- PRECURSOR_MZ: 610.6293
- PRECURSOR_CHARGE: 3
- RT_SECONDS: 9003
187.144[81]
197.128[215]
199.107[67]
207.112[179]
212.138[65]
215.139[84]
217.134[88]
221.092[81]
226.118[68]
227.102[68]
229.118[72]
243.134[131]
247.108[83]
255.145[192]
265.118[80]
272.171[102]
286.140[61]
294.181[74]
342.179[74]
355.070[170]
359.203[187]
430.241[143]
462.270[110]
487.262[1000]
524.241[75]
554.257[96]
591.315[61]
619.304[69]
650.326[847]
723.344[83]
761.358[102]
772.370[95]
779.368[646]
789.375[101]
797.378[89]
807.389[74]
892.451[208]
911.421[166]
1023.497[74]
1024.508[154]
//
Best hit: YGLDGLSTMIEYGASPR
Probability correct: 99%
Error: -0.3 ppm | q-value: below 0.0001 | Species: Chlorobaculum tepidum | Residues whose order the peaks leave open: Y1-G2, L3-L6, S7-T8, P16-R17
Labelled peaks:
| m/z | ion |
|---|---|
| 272.171 | y2 +PR |
| 359.203 | y3 +S |
| 430.241 | y4 +A |
| 487.262 | y5 +G |
| 650.326 | y6 +Y |
| 779.368 | y7 +E |
| 892.451 | y8 +I |
| 1023.497 | y9 +M |
| 221.092 | b2 +YG |
| 619.304 | b6 |
| 807.389 | b8 +ST |
| 255.145 | y2-NH3 |
| 342.179 | y3-NH3 |
| 207.112 | y4-NH3^2 |
| 761.358 | y7-H2O |
| 554.257 | y10-NH3^2 |
| 789.375 | b8-H2O |
| 591.315 | a6 |
| 215.139 | internal-IE-CO |
| 229.118 | internal-LD |
| 243.134 | internal-IE |
| 286.140 | internal-GLD |

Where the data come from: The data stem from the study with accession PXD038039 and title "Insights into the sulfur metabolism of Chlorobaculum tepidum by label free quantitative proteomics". Sampled organism(s): Chlorobaculum tepidum TLS. Sample conditions: material: whole cell lysate; time: 20 hours post incubation. Protease used: trypsin. Fragmentation was done with HCD.